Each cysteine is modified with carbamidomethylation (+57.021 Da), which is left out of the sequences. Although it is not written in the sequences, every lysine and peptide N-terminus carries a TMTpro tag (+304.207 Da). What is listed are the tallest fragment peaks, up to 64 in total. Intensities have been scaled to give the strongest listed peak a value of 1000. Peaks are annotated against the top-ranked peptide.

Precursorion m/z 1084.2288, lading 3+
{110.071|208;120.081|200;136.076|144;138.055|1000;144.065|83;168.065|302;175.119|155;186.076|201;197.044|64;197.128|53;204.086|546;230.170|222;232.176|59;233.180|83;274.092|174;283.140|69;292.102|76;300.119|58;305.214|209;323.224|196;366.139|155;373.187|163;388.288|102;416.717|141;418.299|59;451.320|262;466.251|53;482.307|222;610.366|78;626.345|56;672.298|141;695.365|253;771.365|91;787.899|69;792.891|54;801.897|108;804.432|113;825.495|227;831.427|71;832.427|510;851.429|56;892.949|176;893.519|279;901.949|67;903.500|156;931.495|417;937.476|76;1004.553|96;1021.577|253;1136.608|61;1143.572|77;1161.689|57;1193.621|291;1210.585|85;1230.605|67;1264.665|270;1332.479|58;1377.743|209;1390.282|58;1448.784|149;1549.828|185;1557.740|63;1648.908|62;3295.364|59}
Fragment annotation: 110.07 = H immonium, 120.08 = F immonium, 175.12 = y1+, 197.13 = VP internal, 300.12 = PN[+0.9840]S internal, 305.21 = intact tag, 373.19 = PFQ internal, 416.72 = b5++, 466.25 = b6++, 482.31 = y4+, 610.37 = y5+, 672.30 = PN[+0.9840]SPFQ internal, 695.37 = b4+, 792.89 = b12-H2O++, 801.90 = b12++, 804.43 = a5+, 832.43 = b5+, 851.43 = b13++, 892.95 = b14-H2O++, 893.52 = y8+, 901.95 = b14++, 903.50 = a6+, 931.50 = b6+, 937.48 = b15++, 1004.55 = y9-NH3+, 1021.58 = y9+, 1136.61 = y10+, 1143.57 = b8+, 1193.62 = y11+, 1230.61 = b9+, 1264.67 = y12+, 1377.74 = y13+, 1448.78 = y14+, 1549.83 = y15+, 1648.91 = y16+
Interpretation: FGGEHVPN[+0.9840]SPFQVTALAGDQPSVQPPLR
Certainty: 0.98
PTMs: deamidation on N8
Formula: C140[13C]7H225N37[15N]2O44
Monoisotopic mass: 3249.6743 Da
Mass error: -3.0 ppm
Share of listed intensity explained: 55%
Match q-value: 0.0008

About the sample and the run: The sample derives from Homo sapiens. Cleavage enzyme: trypsin. Peptides were fragmented with HCD and the spectra were recorded on Orbitrap Exploris 480.